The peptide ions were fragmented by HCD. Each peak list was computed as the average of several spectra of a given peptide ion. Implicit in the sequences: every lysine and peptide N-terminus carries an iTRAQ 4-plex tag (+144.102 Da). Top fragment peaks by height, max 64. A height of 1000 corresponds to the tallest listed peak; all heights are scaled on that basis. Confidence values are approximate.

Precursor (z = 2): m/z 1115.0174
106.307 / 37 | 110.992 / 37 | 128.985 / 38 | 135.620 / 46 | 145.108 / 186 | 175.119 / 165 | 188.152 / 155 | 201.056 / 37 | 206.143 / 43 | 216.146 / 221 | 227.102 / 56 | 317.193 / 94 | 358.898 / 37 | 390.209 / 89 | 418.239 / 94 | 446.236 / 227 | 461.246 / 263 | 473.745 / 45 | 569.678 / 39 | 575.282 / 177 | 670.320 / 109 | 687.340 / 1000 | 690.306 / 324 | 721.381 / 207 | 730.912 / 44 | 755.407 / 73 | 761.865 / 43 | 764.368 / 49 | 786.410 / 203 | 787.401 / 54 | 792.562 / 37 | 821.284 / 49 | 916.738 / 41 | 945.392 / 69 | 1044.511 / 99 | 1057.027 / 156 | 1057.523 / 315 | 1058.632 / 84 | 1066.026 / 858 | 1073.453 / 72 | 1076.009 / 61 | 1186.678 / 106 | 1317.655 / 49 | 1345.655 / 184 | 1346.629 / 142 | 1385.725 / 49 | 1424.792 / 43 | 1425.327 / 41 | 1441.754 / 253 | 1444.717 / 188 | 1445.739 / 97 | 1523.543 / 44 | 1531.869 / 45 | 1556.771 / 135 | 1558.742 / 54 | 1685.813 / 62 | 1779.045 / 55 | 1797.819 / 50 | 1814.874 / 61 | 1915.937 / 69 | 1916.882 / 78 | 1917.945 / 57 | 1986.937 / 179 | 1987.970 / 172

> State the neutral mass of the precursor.
In daltons, 2228.020, from (m/z − 1.00728) × 2.

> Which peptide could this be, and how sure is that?
ATEEDGS(ph)EQKVPEATNR
Probability correct: 99%

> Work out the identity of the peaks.
y(1) at 175.119, y(3) at 390.209, y(4) at 461.246, y(6) at 687.340, y(7) at 786.410, b(1) at 216.146, b(2) at 317.193, b(3) at 446.236, b(4) at 575.282, b(5) at 690.306, y(6)-NH3 at 670.320, y(12)-H3PO4 at 1441.754, y(12)-H3PO4^2+ at 721.381, y(13)-H3PO4 at 1556.771, y(14)-H3PO4 at 1685.813, y(15)-H3PO4 at 1814.874, b(8)-H3PO4 at 945.392, b(9)-H3PO4 at 1073.453, b(10)-H3PO4 at 1345.655, b(11)-H3PO4 at 1444.717, a(1) at 188.152, a(3) at 418.239, precursor-H3PO4^2+ at 1066.026, int(PE) at 227.102, intact tag at 145.108, y(7) isotope at 787.401, b(11)-H3PO4 isotope at 1445.739

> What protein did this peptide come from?
Antithrombin-III (Serpinc1, P32261), residues 63 to 79.

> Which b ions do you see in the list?
b1, b2, b3, b4 and b5.

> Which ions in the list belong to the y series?
y1, y3, y4, y6 and y7.